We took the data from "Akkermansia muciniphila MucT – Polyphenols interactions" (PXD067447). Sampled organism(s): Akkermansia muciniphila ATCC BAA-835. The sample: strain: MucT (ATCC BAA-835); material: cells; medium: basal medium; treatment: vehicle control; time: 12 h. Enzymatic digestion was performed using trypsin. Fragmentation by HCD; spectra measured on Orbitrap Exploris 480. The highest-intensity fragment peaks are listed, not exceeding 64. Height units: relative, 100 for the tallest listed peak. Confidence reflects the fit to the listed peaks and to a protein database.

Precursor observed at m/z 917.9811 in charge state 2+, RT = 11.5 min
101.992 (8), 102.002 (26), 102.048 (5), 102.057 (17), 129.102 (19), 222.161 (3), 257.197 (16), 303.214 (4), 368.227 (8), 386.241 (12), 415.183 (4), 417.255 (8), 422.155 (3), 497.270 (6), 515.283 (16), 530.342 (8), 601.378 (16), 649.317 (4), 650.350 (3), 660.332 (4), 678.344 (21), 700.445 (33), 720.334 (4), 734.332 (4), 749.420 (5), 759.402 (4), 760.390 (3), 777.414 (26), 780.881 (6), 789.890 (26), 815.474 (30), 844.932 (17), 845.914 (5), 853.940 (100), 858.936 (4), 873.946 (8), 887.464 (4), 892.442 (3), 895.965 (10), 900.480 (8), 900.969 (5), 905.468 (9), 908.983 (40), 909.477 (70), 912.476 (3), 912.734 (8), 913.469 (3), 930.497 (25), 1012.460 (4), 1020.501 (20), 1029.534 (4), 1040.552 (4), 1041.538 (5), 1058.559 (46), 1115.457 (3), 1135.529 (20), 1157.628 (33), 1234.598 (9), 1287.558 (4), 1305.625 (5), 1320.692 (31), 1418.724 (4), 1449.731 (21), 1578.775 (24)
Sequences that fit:
  KKEEYVQDDVALNRK	90%
PTMs: none
Calculated monoisotopic mass: 1833.9585 Da
Bonds covered: 14 of 14
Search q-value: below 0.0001
Organism: Akkermansia muciniphila
Order not shown by the fragments: none
Explained peaks: y14++ at 853.94 | p-NH3++ at 909.48 | y9 at 1058.56 | p-H2O++ at 908.98 | y6 at 700.45 | y10 at 1157.63 | y11 at 1320.69 | y7 at 815.47 | b6 at 777.41 | y13++ at 789.89 | y8 at 930.50 | y13 at 1578.78 | y12 at 1449.73 | b5 at 678.34 | b8 at 1020.50 | b9 at 1135.53 | y1-H2O at 129.10 | b14++ at 844.93 | b2 at 257.20 | y5 at 601.38 | b4 at 515.28 | b3 at 386.24 | b10 at 1234.60 | b7 at 905.47 | y3 at 417.26 | b3-H2O at 368.23 | y4 at 530.34 | b4-H2O at 497.27 | y13-H2O++ at 780.88 | y9-NH3 at 1041.54 | a6 at 749.42 | b11 at 1305.63 | b5-H2O at 660.33 | b12 at 1418.72 | y9-H2O at 1040.55 | b6-H2O at 759.40 | b7-H2O at 887.46 | y2 at 303.21 | internal-EEY at 422.16 | y8-NH3 at 913.47 | a5 at 650.35 | b6-NH3 at 760.39